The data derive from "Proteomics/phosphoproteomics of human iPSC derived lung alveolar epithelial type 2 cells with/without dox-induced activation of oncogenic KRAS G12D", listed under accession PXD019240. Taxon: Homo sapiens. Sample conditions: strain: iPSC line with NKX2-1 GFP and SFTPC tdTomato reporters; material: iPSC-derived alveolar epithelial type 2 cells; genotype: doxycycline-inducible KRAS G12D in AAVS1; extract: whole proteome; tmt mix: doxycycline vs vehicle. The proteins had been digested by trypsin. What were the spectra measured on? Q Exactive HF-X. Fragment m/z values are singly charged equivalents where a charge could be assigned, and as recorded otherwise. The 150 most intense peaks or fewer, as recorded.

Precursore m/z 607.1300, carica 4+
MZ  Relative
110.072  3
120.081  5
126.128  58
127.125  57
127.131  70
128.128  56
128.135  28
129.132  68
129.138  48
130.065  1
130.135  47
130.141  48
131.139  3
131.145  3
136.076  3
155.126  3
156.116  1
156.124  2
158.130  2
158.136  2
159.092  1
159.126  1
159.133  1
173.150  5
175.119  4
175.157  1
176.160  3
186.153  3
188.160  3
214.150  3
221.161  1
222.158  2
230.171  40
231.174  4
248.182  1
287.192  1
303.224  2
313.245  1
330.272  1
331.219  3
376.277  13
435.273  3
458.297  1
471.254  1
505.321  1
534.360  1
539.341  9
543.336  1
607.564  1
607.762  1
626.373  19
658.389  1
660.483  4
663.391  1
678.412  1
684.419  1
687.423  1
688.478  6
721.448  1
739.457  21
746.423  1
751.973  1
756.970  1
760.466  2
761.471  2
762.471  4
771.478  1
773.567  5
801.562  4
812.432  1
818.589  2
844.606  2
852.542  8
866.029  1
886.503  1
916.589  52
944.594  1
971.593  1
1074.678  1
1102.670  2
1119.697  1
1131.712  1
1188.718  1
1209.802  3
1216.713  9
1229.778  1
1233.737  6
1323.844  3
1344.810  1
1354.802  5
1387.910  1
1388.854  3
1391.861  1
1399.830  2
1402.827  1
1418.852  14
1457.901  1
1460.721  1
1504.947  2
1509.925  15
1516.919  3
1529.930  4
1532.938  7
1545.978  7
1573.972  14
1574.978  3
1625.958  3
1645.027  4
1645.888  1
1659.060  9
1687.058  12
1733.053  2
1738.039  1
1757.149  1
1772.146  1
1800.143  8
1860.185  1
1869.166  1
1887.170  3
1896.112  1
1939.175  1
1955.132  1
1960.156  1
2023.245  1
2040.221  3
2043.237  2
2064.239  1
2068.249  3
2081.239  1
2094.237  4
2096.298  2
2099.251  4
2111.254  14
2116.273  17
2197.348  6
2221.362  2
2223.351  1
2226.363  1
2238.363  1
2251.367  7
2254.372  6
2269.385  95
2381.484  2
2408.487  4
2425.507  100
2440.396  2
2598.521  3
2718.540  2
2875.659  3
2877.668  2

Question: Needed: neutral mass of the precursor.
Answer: A neutral mass of 2424.491 Da follows from (m/z − 1.00728) × 4.

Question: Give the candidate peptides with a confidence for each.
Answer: [TMT6plex]-TK[TMT6plex]IDWNK[TMT6plex]ILSYK[TMT6plex], 99%

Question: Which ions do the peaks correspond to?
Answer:
126.13  reporter
127.13  reporter
127.13  reporter
128.13  reporter
128.14  reporter
129.13  reporter
129.14  reporter
130.14  reporter
130.14  reporter
131.14  reporter
131.15  reporter
136.08  imm(Y)
159.09  imm(W)
230.17  tag ion
231.17  tag ion iso1
303.22  a1+
331.22  b1+
376.28  y1+
539.34  y2+
626.37  y3+
658.39  internal WNK[TMT6plex]
660.48  a2+
688.48  b2+
721.45  y4-H2O+
739.46  y4+
771.48  internal WNK[TMT6plex]I
773.57  a3+
801.56  b3+
852.54  y5+
916.59  b4+
1074.68  a5+
1102.67  b5+
1188.72  a6+
1209.80  y6+
1216.71  b6+
1323.84  y7+
1509.93  y8+
1545.98  a7+
1573.97  b7+
1574.98  b7+ iso1
1659.06  a8+
1687.06  b8+
1738.04  y10+
1772.15  a9+
1800.14  b9+
1869.17  b10-H2O+
1887.17  b10+
2425.51  precursor+

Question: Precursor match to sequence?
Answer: Theory gives m/z 607.1302; the error is then -0.3 ppm.